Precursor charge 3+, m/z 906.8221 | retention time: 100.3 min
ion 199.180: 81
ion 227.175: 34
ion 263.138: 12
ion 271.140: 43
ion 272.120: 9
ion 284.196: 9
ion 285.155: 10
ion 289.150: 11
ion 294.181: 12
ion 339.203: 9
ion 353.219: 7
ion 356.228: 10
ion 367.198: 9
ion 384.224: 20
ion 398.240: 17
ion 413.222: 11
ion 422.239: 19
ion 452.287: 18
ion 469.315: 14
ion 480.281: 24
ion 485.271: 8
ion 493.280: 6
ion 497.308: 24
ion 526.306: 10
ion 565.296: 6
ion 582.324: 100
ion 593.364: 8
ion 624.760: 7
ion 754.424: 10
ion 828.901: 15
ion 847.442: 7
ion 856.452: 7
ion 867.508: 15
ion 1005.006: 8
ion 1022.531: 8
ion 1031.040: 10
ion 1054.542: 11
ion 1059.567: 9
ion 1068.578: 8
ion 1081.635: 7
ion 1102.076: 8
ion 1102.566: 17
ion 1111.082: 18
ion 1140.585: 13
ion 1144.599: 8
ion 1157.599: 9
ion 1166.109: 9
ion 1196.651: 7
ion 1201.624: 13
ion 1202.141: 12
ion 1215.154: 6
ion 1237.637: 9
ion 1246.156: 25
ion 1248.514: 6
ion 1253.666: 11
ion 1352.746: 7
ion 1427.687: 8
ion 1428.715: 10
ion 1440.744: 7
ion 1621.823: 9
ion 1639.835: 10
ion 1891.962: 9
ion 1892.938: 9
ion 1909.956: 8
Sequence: LLGNVLVC[Carbamidomethyl]VLAHHFGKEFTPPVQAA picked at isotope +1, 90%
Modified residues: carbamidomethylation on C8; Chemical formula: C126H197N33O32S; Calculated monoisotopic mass: 2716.4523 Da; Backbone bonds with an ion: 12 of 24; Species: Homo sapiens; Neutral mass: 2717.444 Da (M+1 peak)
Matched peaks:
ion 199.180: 81 a(2)
ion 227.175: 34 b(2)
ion 263.138: 12 ?
ion 271.140: 43 y(3)-H2O
ion 272.120: 9 ?
ion 284.196: 9 b(3)
ion 285.155: 10 int LGN
ion 289.150: 11 y(3)
ion 294.181: 12 int PPV
ion 339.203: 9 ?
ion 353.219: 7 ?
ion 356.228: 10 ?
ion 367.198: 9 ?
ion 384.224: 20 int LGNV
ion 398.240: 17 b(4)
ion 413.222: 11 ?
ion 422.239: 19 int PPVQ
ion 452.287: 18 ?
ion 469.315: 14 a(5)
ion 480.281: 24 b(5)-NH3
ion 485.271: 8 y(5)
ion 493.280: 6 int PPVQA
ion 497.308: 24 b(5)
ion 526.306: 10 ?
ion 565.296: 6 y(6)-NH3
ion 582.324: 100 y(6)
ion 593.364: 8 b(6)-NH3
ion 624.760: 7 ?
ion 754.424: 10 ?
ion 828.901: 15 ?
ion 847.442: 7 ?
ion 856.452: 7 ?
ion 867.508: 15 ?
ion 1005.006: 8 y(18)^2
ion 1022.531: 8 ?
ion 1031.040: 10 ?
ion 1054.542: 11 y(19)^2
ion 1059.567: 9 b(19)-H2O^2
ion 1068.578: 8 b(19)^2
ion 1081.635: 7 b(10)
ion 1102.076: 8 y(20)-H2O^2
ion 1102.566: 17 y(20)-NH3^2
ion 1111.082: 18 y(20)^2
ion 1140.585: 13 ?
ion 1144.599: 8 y(11)
ion 1157.599: 9 ?
ion 1166.109: 9 ?
ion 1196.651: 7 ?
ion 1201.624: 13 ?
ion 1202.141: 12 ?
ion 1215.154: 6 b(22)^2
ion 1237.637: 9 y(23)-NH3^2
ion 1246.156: 25 y(23)^2
ion 1248.514: 6 ?
ion 1253.666: 11 ?
ion 1352.746: 7 ?
ion 1427.687: 8 ?
ion 1428.715: 10 y(13)
ion 1440.744: 7 ?
ion 1621.823: 9 ?
ion 1639.835: 10 ?
ion 1891.962: 9 ?
ion 1892.938: 9 ?
ion 1909.956: 8 ?

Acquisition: Source organism: Homo sapiens. Fragmentation | HCD.